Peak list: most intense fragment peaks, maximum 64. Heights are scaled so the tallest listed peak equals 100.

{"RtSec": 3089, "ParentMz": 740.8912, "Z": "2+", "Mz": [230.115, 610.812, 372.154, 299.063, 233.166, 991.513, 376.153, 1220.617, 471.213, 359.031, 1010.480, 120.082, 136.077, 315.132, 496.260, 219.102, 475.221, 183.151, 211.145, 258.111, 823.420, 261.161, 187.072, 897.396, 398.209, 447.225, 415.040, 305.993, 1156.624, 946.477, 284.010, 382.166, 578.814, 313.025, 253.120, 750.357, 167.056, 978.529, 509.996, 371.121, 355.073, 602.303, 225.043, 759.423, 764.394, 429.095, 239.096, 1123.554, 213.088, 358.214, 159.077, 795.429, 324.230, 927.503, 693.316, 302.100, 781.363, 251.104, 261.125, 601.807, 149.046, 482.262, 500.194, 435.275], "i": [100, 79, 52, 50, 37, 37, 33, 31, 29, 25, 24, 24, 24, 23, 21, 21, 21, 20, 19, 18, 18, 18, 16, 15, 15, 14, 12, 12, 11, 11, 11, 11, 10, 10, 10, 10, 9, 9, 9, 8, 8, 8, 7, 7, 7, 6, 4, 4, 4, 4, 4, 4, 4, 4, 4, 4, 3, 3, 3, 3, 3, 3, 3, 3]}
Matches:
  FLPLLM[+15.9949]TNHPAPN (prob. 0.99)
Formula: C68H105N17O18S
Theoretical neutral mass: 1479.7544 Da
Share of listed intensity explained: 40%
Bonds covered: 7 of 12
Organism: Homo sapiens
Observed mass: 1479.768 Da
Stretches of unproven order: F1-L2, T7-H9, P10-A11, P12-N13
Peak identities:
mz,ion
230.115,y2
398.209,y4
750.357,y7
897.396,y8
1010.480,y9
1123.554,y10
1220.617,y11
610.812,y11++
261.161,b2
358.214,b3
213.088,y2-NH3
946.477,y9-CH4SO
1156.624,y11-CH4SO
578.814,y11-CH4SO++
601.807,y11-H2O++
602.303,y11-NH3++
233.166,a2
324.230,int(LPL)
500.194,int(M[+15.9949]TNH)
120.082,imm F

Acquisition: Species of origin: Homo sapiens. Peptide fragmentation: HCD.